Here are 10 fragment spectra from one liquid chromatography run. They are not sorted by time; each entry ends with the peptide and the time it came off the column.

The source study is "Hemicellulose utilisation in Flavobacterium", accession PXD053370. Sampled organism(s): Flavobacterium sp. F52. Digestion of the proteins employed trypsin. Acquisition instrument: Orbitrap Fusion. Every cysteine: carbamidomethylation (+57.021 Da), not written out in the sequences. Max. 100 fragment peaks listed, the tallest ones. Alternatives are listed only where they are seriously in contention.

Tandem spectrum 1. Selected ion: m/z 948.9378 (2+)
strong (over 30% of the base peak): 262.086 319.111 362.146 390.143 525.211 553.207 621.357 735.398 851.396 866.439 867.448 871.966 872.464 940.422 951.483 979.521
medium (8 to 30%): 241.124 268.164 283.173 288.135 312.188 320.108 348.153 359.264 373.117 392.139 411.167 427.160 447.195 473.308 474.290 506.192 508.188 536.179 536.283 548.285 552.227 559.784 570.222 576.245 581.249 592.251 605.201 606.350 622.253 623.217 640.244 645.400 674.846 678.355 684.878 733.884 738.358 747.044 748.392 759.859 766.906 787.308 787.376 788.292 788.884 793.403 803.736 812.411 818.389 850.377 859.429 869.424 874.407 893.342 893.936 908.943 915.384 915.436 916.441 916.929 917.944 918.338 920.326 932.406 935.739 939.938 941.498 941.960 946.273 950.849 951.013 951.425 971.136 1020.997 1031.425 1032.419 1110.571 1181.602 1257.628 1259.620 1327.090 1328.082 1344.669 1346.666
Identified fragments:
b2: 262.086
b3: 319.111
y3: 359.264
a4: 362.146
b4-NH3: 373.117
b4: 390.143
y4: 474.290
a5: 525.211
b5-NH3: 536.179
b5: 553.207
y5: 621.357
b6-NH3: 623.217
b6: 640.244
y6: 735.398
b7: 787.308
y14(2+): 818.389
y7: 866.439
y7 iso1: 867.448
precursor-CH4SO(2+): 916.929
b8: 918.338
precursor-H2O(2+): 939.938
precursor-NH3(2+): 940.422
y8: 979.521
b9: 1031.425
y9: 1110.571
y10: 1257.628
y11: 1344.669
Possible peptides:
* NM[Oxidation]GAYSFMLMNFDLVK 99%
tR = 44.5 min

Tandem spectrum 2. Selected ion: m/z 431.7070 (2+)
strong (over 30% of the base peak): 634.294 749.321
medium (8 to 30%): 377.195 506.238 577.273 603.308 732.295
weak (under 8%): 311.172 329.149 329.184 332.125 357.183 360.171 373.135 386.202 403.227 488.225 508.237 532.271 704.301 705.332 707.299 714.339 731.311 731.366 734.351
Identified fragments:
y6-H2O(2+): 357.183
y3-NH3: 386.202
y3: 403.227
y4: 532.271
y5: 603.308
y6-NH3: 714.339
y6: 731.366
Possible peptides:
* MQAELDR 99%
tR = 14.3 min

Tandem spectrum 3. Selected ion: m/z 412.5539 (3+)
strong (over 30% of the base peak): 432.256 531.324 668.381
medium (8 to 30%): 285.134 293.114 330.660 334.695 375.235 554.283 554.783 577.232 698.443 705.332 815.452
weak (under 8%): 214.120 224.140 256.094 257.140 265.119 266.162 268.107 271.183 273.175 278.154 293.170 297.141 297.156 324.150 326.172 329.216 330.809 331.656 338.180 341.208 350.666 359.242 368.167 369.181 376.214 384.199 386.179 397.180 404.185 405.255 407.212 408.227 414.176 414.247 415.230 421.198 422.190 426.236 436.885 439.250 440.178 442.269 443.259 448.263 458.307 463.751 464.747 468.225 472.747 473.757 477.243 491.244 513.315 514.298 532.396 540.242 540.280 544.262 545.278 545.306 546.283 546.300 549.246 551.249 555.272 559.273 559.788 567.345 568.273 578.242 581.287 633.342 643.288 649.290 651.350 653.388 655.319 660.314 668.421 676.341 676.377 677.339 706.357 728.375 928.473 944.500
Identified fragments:
internal FH-CO: 257.140
internal YE-CO: 265.119
y5(2+): 266.162
internal FH: 285.134
internal YE: 293.114
y6(2+): 334.695
y3: 375.235
b3-NH3: 404.185
y7(2+): 408.227
internal EFH: 414.176
y4-H2O: 414.247
y4-NH3: 415.230
y4: 432.256
internal YEF: 440.178
y8-H2O(2+): 463.751
y8(2+): 472.747
y5-H2O: 513.315
y5-NH3: 514.298
y5: 531.324
a4: 540.280
y9-H2O(2+): 545.278
b4-NH3: 551.249
y9(2+): 554.283
b4: 568.273
y6-NH3: 651.350
y6: 668.381
a5: 677.339
b5: 705.332
y7: 815.452
y8: 944.500
Possible peptides:
* KYEFHVGSIR 99%
tR = 21.8 min

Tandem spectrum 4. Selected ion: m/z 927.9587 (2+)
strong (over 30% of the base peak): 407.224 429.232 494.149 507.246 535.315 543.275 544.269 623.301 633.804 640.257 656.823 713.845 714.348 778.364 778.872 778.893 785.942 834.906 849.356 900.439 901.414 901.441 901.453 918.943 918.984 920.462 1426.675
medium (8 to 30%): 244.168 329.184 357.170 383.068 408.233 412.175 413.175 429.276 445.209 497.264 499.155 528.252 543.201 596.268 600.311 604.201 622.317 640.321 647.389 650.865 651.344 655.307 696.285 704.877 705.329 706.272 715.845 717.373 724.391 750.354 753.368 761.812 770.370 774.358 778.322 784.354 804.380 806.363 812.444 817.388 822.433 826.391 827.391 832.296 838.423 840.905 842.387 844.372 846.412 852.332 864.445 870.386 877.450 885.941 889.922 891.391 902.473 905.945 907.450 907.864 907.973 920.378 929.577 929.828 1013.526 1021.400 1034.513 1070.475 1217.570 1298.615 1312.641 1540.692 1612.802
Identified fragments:
y2: 244.168
y3: 407.224
b4: 429.232
y4: 535.315
b5: 543.275
b6-H2O: 622.317
b6-NH3: 623.301
b6: 640.321
y11(2+): 656.823
y12-NH3(2+): 705.329
y12(2+): 713.845
y12(2+) iso1: 714.348
b13-H2O(2+): 715.845
y13(2+): 778.364
y13(2+) iso1: 778.872
y14-NH3(2+): 826.391
y14(2+): 834.906
b8: 842.387
y7: 900.439
precursor-H2O(2+): 918.943
y8: 1013.526
y11: 1312.641
y12: 1426.675
Possible peptides:
* SVIENPSDISYDKYPK 99%
tR = 26.4 min

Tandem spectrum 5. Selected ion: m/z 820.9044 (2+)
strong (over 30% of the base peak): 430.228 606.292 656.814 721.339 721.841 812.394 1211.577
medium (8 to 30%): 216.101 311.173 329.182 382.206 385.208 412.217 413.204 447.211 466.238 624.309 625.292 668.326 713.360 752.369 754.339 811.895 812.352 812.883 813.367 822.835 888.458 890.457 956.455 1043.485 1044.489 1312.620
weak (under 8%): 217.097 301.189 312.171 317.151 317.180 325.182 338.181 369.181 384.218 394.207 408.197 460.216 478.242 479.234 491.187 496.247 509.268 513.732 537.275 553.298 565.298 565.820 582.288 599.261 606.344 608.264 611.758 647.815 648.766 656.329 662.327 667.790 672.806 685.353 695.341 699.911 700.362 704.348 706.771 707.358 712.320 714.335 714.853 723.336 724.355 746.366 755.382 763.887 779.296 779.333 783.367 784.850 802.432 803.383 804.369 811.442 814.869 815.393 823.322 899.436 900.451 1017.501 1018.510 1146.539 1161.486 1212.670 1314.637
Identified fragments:
b2: 216.101
a3: 301.189
b3-H2O: 311.173
b3: 329.182
y2: 338.181
b4-H2O: 412.217
b4-NH3: 413.204
b4: 430.228
internal PASGF: 460.216
y3: 466.238
b5-H2O: 509.268
y9-NH3(2+): 513.732
y4: 537.275
y11(2+): 606.292
y5: 624.309
y12-H2O(2+): 647.815
y12(2+): 656.814
b7-NH3: 668.326
b7: 685.353
y13-H2O(2+): 704.348
y13(2+): 713.360
b8-H2O: 724.355
y6: 752.369
y14(2+): 763.887
precursor-H2O(2+): 811.895
precursor-NH3(2+): 812.394
y7: 899.436
y8: 956.455
b10: 1017.501
y9: 1043.485
y9 iso1: 1044.489
y11: 1211.577
y12: 1312.620
Possible peptides:
* NTLTPASGFQSAQYR 99%
tR = 26.2 min

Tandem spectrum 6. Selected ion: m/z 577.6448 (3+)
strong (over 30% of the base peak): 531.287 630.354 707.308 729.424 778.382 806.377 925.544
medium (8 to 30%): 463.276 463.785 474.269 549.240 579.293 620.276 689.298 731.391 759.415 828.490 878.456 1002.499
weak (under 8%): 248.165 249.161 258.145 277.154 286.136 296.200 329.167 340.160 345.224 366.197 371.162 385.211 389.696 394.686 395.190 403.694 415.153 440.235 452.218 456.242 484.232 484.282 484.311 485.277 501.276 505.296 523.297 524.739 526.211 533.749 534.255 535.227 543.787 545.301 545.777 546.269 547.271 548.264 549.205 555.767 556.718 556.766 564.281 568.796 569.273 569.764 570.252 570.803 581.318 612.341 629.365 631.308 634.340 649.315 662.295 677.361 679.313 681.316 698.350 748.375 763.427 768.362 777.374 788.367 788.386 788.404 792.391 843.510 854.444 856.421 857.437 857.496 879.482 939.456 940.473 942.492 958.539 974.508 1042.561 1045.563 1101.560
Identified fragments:
internal ASV: 258.145
y3: 345.224
b7-H2O(2+): 394.686
b7(2+): 403.694
b8(2+): 452.218
y9(2+): 463.276
y4: 474.269
y5: 531.287
b4: 549.240
y6-H2O: 612.341
b5: 620.276
y6: 630.354
a6: 679.313
b6-H2O: 689.298
b6: 707.308
y7: 729.424
a7: 778.382
b7-H2O: 788.367
b7: 806.377
y8: 828.490
y9: 925.544
a9: 974.508
b9: 1002.499
b10: 1101.560
Possible peptides:
* NRYDASVPVVVGEVAR 99%
tR = 30.3 min

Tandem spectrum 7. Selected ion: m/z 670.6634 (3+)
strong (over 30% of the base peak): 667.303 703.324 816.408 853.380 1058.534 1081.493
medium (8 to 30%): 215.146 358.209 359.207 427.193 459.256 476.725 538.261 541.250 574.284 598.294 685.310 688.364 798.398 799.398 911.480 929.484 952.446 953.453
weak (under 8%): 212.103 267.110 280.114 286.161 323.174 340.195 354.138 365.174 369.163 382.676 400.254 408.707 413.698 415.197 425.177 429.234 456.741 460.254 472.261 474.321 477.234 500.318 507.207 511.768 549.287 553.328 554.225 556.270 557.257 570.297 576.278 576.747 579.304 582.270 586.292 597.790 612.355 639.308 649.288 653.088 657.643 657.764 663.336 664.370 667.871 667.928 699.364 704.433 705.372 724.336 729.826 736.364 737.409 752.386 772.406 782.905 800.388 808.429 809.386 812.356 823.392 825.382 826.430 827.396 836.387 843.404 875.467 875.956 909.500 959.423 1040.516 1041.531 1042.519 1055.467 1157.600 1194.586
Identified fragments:
internal PN: 212.103
b2: 267.110
y3-H2O: 340.195
b3: 354.138
y3: 358.209
y7(2+): 408.707
internal EWV: 415.197
b4: 425.177
b7(2+): 427.193
y8-NH3(2+): 456.741
y4: 459.256
b8(2+): 476.725
b5: 538.261
b9(2+): 541.250
y5-H2O: 556.270
y5-NH3: 557.257
y10-H2O(2+): 570.297
y5: 574.284
y10(2+): 579.304
b10(2+): 597.790
a6: 639.308
b6-H2O: 649.288
y11-H2O(2+): 663.336
b6: 667.303
y6-H2O: 685.310
y6: 703.324
y7-H2O: 798.398
y7: 816.408
a7: 825.382
b7: 853.380
y8-H2O: 911.480
y8: 929.484
b8: 952.446
b8 iso1: 953.453
y9-H2O: 1040.516
y9: 1058.534
b9: 1081.493
y10: 1157.600
b10: 1194.586
Possible peptides:
* HESALEWVELLEDTPNK 99%
tR = 42.6 min

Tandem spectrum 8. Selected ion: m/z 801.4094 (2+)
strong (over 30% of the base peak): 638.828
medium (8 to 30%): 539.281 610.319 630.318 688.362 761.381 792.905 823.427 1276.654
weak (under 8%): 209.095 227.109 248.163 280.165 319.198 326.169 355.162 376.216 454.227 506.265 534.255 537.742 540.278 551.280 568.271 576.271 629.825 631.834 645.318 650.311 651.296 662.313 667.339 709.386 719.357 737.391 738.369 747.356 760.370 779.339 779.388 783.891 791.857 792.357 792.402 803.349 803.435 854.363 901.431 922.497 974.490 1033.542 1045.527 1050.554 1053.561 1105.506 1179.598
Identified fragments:
b2-H2O: 209.095
y2: 248.163
y3: 319.198
b3: 326.169
internal PEQ: 355.162
y4: 376.216
internal VPEQ: 454.227
b5-H2O: 534.255
y5: 539.281
internal PVPEQ: 551.280
internal PEQVN: 568.271
y6: 610.319
y12-H2O(2+): 629.825
y12-NH3(2+): 630.318
y12(2+): 638.828
b6-H2O: 662.313
internal PEQVNV: 667.339
y13(2+): 688.362
y7: 709.386
b7-H2O: 761.381
b7: 779.388
precursor-H2O(2+): 792.402
precursor-NH3(2+): 792.905
y8: 823.427
y9: 922.497
b9-H2O: 974.490
y10-NH3: 1033.542
b10-H2O: 1045.527
y10: 1050.554
y11: 1179.598
y12: 1276.654
Possible peptides:
* EPVPEQVNVAYGATK 99%
tR = 26.2 min

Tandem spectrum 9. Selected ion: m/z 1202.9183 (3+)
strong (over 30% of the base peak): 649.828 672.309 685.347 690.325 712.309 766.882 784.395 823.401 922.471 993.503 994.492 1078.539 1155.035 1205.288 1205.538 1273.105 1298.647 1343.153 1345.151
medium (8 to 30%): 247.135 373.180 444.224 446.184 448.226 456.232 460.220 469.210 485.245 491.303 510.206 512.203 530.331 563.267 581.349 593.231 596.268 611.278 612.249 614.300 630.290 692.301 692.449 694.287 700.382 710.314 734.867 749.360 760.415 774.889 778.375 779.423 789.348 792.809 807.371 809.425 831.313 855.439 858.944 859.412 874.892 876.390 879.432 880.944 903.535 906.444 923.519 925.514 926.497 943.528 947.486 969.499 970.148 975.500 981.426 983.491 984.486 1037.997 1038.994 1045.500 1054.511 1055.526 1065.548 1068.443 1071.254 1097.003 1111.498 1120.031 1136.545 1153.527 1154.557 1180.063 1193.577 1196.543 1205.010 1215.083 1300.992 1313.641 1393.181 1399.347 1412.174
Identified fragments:
internal PFAGA: 444.224
y3: 485.245
b5: 510.206
b6-H2O: 593.231
y4: 614.300
y12(2+): 649.828
y13(2+): 685.347
internal PMQVYA: 690.325
b7-H2O: 692.301
b7: 710.314
y14(2+): 766.882
y6: 784.395
b8: 823.401
y7: 855.439
b9: 922.471
b10-H2O: 975.500
y9: 983.491
y9 iso1: 984.486
b10: 993.503
y18(2+): 994.492
y10: 1054.511
y20(2+): 1078.539
y23(2+): 1215.083
y12: 1298.647
y26(2+): 1343.153
Possible peptides:
* GAM[Oxidation]AYTVIVAANASDPAPMQVYAPFAGAAIGEYFR 99%
tR = 45.2 min

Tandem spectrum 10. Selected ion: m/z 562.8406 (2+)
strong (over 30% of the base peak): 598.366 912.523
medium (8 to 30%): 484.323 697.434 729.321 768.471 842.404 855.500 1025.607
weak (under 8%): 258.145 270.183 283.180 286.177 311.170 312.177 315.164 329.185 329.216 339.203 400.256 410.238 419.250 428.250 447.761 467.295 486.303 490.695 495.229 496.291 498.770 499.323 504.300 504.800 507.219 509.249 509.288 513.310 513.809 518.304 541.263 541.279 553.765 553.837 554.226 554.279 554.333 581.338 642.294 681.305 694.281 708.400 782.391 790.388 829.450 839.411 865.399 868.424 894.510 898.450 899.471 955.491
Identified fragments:
internal LGS: 258.145
b3: 270.183
internal VNP: 311.170
internal GSAV: 315.164
b4-H2O: 339.203
a5: 400.256
b5-H2O: 410.238
y8-H2O(2+): 419.250
b5: 428.250
y9-H2O(2+): 447.761
y4-NH3: 467.295
y4: 484.323
y10-H2O(2+): 504.300
y10(2+): 513.310
precursor-H2O(2+): 553.837
precursor-NH3(2+): 554.333
y5-NH3: 581.338
y5: 598.366
y6: 697.434
y7: 768.471
y8: 855.500
y9-H2O: 894.510
y9: 912.523
y10: 1025.607
Possible peptides:
* VLGSAVNPVLR 99%
tR = 27.8 min